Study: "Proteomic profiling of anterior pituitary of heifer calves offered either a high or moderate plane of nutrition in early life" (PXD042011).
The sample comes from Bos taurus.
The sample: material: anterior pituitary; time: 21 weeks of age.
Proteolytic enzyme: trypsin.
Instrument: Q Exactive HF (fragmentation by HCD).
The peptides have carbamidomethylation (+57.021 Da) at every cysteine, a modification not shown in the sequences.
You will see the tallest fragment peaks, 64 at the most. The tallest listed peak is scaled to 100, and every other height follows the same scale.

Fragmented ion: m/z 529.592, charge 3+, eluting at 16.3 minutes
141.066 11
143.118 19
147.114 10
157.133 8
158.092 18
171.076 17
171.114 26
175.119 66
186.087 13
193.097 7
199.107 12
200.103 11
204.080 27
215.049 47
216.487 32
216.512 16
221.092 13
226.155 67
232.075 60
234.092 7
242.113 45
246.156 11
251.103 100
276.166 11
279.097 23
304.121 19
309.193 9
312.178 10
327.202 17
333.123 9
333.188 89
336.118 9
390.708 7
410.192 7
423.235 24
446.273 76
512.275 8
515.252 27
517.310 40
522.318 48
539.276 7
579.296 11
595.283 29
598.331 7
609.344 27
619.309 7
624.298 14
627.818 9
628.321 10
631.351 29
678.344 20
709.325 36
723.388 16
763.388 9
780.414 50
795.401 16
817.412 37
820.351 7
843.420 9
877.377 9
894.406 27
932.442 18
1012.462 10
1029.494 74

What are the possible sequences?
ACTPKPN[+0.9840]GENAISAR
Probability correct: 99%

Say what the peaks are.
175.12 (y1); 246.16 (y2); 333.19 (y3); 446.27 (y4); 517.31 (y5); 631.35 (y6); 817.41 (y8); 932.44 (y9); 1029.49 (y10); 515.25 (y10^2); 579.30 (y11^2); 627.82 (y12^2); 678.34 (y13^2); 232.08 (b2); 333.12 (b3); 158.09 (y1-17); 1012.46 (y10-17); 619.31 (y12-17^2); 204.08 (a2); 171.11 (TP-28 internal); 186.09 (NA internal); 199.11 (TP internal); 226.16 (PK internal); 309.19 (TPK-18 internal); 327.20 (TPK internal); 624.30 (PKPN[+0.9840]GE internal); 628.32 (y12^2 iso1)

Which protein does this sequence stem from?
Putative phospholipase B-like 2 (PLBD2, Q2KIY5), residues 494 to 508.